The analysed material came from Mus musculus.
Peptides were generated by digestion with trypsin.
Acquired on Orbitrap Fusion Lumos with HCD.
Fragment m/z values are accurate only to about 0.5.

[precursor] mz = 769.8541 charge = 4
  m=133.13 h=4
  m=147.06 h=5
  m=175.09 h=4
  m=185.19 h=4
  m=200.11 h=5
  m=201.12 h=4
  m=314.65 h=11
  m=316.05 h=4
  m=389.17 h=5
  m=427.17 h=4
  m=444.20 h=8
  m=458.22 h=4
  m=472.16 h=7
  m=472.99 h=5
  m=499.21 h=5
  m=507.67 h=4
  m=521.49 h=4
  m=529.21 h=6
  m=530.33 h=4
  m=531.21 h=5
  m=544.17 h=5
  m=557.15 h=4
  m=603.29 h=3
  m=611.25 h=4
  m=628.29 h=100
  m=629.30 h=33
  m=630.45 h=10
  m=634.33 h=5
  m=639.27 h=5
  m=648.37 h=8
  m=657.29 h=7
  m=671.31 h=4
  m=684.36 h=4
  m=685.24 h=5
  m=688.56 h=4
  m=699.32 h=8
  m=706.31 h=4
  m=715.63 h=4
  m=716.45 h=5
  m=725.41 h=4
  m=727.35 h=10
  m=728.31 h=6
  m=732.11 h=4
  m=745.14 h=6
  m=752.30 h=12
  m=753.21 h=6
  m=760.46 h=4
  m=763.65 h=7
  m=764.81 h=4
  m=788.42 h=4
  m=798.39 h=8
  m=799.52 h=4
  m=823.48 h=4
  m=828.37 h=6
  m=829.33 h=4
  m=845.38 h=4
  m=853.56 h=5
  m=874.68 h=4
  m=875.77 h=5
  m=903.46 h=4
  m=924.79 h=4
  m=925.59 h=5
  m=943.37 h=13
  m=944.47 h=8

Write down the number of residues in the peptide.
29 residues in total.

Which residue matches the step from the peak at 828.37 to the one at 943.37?
The gap comes to 115.00. The residue that fits is aspartate (D), residue mass 115.03.

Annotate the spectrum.
- y6 or b6, 628.29
- b9, 943.37
- b6²⁺ or y6²⁺, 314.65
- y7, 727.35
- b9+i, 944.47
- y4, 444.20
- y8, 798.39
- b7, 699.32
- b5, 529.21
- b8, 828.37
- y7+i, 728.31
- y5, 531.21
- y8+i, 799.52
- b4, 458.22
- y4-NH3, 427.17
- y1, 175.09
- b8+i, 829.33

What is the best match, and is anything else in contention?
GREDAVAEDVC(cam)IDLTC(cam)DSGSQAVPSPATR
Posterior probability: 99%

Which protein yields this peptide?
TP53-binding protein 1 (Tp53bp1, P70399), residues 598 to 626; number of other genes with the same peptide: 1.

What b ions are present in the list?
b4, b5, b7, b8 and b9.